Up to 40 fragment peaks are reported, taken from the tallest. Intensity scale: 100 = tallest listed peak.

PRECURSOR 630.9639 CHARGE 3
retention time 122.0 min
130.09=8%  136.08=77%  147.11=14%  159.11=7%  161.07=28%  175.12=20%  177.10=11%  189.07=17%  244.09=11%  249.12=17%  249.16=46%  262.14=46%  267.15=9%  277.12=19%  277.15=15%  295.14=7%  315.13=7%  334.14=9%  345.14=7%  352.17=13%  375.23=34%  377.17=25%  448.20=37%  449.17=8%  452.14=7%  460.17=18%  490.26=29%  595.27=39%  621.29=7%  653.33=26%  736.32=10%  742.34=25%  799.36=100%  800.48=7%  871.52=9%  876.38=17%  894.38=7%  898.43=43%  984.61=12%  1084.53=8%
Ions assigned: 799.36 = y7, 136.08 = imm Y, 249.16 = a2, 262.14 = y2, 898.43 = y8, 595.27 = y5, 448.20 = y4, 377.17 = y3, 742.34 = y6, 460.17 = internal TDQD, 876.38 = b8-H2O, 277.15 = b2, 147.11 = y1, 352.17 = internal GFF, 244.09 = internal DQ, 736.32 = b6, 334.14 = internal FAD, 267.15 = internal FF-CO, 1084.53 = y10, 449.17 = internal FADD, 130.09 = y1-NH3, 621.29 = b5, 295.14 = internal FF, 345.14 = internal TDQ, 894.38 = b8, 315.13 = internal QDA
Candidate peptides:
  YITDQDASVVGFFADDK | confident
Mods: none; Chemical formula: C85H123N19O30; Calculated mass: 1889.8683 Da; Intensity explained: 72%; Bonds covered: 13 of 16; Measured neutral mass: 1889.870 Da

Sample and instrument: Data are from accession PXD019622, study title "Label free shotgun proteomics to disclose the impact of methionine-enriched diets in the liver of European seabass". Biological source: Dicentrarchus labrax. Sample conditions: material: liver; time: 85 days of feeding. The enzyme used for digestion was trypsin. The peptides were measured on Q Exactive.